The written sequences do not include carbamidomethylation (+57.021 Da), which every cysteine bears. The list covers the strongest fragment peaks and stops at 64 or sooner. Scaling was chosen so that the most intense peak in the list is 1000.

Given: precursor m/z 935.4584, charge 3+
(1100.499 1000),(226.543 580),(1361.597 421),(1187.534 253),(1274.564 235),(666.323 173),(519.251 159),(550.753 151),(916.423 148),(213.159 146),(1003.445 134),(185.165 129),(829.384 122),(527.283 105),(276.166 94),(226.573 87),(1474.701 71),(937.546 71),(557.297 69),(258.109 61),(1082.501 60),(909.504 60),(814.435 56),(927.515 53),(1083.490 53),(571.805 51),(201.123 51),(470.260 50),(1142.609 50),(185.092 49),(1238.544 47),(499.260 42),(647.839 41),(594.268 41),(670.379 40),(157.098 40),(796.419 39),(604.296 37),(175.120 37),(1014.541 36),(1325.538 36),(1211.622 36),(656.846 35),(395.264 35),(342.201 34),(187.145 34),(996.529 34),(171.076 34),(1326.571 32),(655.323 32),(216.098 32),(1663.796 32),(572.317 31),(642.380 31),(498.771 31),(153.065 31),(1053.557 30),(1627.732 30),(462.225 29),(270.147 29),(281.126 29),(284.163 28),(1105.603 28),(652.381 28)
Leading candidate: LVEQSLGSLSGASTLSSSPSSYFGGETR, 0.99
Modified residues: none | Chemical formula: C119H190N32O46 | Precursor error: +0.8 ppm | Intensity explained: 73% | Bond coverage: 22 of 27 | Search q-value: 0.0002 | Protein match: Cytochrome b-c1 complex subunit 2, mitochondrial (FOMPIDRAFT_1023992, S8E5T2) | Residues: 211-238 | Precursor neutral mass: 2803.353 Da
Fragment assignments:
  175.120 y1+
  276.166 y2+
  462.225 y4+
  519.251 y5+
  666.323 y6+
  829.384 y7+
  916.423 y8+
  1003.445 y9+
  1100.499 y10+
  550.753 y10++
  1187.534 y11+
  594.268 y11++
  1274.564 y12+
  1361.597 y13+
  1474.701 y14+
  213.159 b2+
  342.201 b3+
  470.260 b4+
  557.297 b5+
  670.379 b6+
  814.435 b8+
  927.515 b9+
  1014.541 b10+
  1142.609 b12+
  1082.501 y10-H2O+
  1083.490 y10-NH3+
  796.419 b8-H2O+
  909.504 b9-H2O+
  996.529 b10-H2O+
  1053.557 b11-H2O+
  1211.622 b13-H2O+
  185.165 a2+
  642.380 a6+
  157.098 internal SP-CO
  185.092 internal SP
  201.123 internal SL
  216.098 internal QS
  258.109 internal EQ

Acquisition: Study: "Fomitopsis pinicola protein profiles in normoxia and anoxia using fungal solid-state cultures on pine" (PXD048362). This one is from Fomitopsis pinicola. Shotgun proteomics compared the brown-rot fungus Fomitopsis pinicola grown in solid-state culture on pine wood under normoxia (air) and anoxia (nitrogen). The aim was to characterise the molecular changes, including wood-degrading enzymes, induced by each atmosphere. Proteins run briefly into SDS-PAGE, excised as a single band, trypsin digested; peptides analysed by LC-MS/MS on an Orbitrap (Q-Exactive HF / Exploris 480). Protease: trypsin. The instrument was Orbitrap Exploris 480.